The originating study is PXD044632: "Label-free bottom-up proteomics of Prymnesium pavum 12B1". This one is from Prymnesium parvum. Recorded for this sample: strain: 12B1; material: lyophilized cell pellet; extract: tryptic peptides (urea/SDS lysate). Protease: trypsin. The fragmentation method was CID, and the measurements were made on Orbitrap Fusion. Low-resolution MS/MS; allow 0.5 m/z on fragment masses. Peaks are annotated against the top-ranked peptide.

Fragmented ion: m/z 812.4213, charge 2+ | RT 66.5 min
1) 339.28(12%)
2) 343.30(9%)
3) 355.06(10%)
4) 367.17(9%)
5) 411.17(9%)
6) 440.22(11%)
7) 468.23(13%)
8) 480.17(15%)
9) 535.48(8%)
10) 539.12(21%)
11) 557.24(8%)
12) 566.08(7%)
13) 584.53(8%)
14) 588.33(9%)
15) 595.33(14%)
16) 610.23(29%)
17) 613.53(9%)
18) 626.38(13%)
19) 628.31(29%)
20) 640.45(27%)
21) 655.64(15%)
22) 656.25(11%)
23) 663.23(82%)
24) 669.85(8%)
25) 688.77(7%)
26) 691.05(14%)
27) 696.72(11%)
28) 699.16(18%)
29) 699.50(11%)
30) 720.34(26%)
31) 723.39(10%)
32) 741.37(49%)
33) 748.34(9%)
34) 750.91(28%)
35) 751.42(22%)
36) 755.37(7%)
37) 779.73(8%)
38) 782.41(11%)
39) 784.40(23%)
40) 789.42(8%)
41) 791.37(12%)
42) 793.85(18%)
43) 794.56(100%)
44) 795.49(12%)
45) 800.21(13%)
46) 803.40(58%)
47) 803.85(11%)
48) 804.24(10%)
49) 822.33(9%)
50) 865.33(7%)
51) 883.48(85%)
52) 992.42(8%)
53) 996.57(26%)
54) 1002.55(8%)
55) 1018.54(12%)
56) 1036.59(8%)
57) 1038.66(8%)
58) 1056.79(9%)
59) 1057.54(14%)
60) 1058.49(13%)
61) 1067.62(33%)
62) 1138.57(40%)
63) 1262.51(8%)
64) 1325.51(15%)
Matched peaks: 411.17 (y3 +HVR) | 640.45 (y6 +GAT) | 883.48 (y9 +AAT) | 996.57 (y10 +I) | 1067.62 (y11 +A) | 1138.57 (y12 +A) | 626.38 (y13++ +I) | 557.24 (b5) | 628.31 (b6 +A) | 355.06 (b3-H2O) | 468.23 (b4-H2O) | 610.23 (b6-H2O) | 784.40 (a8) | 723.39 (b7-H2O or y7-H2O) | 741.37 (y7 or b7) | 803.40 (p-H2O++)
Best candidate: EQDIAAIAATGATHVR
Match confidence: 99%
Modifications: none; Elemental formula: C68H114N22O24; Bonds covered: 7 of 15; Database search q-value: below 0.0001; From protein: Glycoside hydrolase family 5 domain-containing protein (AB1Y20_007968, A0AB34IT18); Measured neutral mass: 1622.828 Da; Order not fixed by the main ion series: E1-D3, A8-T10, G11-T13, H14-R16